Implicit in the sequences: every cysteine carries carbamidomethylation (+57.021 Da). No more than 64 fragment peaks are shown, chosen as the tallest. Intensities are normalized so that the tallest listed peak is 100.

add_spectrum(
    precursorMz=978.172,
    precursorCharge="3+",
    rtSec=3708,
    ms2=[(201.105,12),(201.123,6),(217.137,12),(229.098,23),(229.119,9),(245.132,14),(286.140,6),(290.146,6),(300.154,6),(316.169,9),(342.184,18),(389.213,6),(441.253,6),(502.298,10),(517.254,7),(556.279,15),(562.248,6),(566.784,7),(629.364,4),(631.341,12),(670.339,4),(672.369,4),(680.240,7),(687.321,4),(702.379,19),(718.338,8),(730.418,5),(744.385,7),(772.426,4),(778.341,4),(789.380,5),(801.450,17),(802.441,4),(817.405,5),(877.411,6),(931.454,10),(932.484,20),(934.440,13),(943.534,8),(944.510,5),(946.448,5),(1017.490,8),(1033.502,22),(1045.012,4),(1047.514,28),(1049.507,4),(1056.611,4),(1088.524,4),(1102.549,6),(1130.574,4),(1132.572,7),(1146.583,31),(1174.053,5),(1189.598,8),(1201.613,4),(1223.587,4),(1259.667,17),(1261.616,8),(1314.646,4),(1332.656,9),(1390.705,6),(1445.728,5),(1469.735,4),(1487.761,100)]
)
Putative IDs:
#1 MLAPDSYVGVVEAIPMIVDMVAELVDR, 99%
Modified residues: none; Elemental formula: C130H214N30O40S3; Theoretical neutral mass: 2931.4796 Da; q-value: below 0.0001; Source protein: L-cysteine:1D-myo-inositol 2-amino-2-deoxy-alpha-D-glucopyranoside ligase (mshC, Q0RLV2); Residues: 92-118; Taxon: Frankia alni; Observed mass: 2931.494 Da
Annotated peaks:
y_13 1487.761
y_10 1146.583
y_9 1047.514
b_10 1033.502
y_8 932.484
y_6 702.379
IPM internal 342.184
y_11 1259.667
y_7 801.450
PMIVD internal 556.279
b_2 245.132
b_9 934.440
y_5 631.341
a_2 217.137
y_4 502.298
b_13 1332.656
b_3 316.169
VE internal 229.119
b_12 1261.616
y_13++ 744.385
b_11 1132.572
b_8 877.411
y_2 290.146
y_12 1390.705
VEA internal 300.154
PMIV internal 441.253
PDSYV internal 562.248
VE-CO internal 201.123
y_3 389.213
b_14 1445.728
b_7 778.341
y_13-H2O 1469.735
b_13-H2O 1314.646
PMIVDM internal 687.321

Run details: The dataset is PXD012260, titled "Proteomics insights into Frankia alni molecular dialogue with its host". In terms of species, the sample is from Frankia alni ACN14a. Conditions of this sample: strain: ACN14a. Protease used: trypsin. MS/MS acquired on Q Exactive.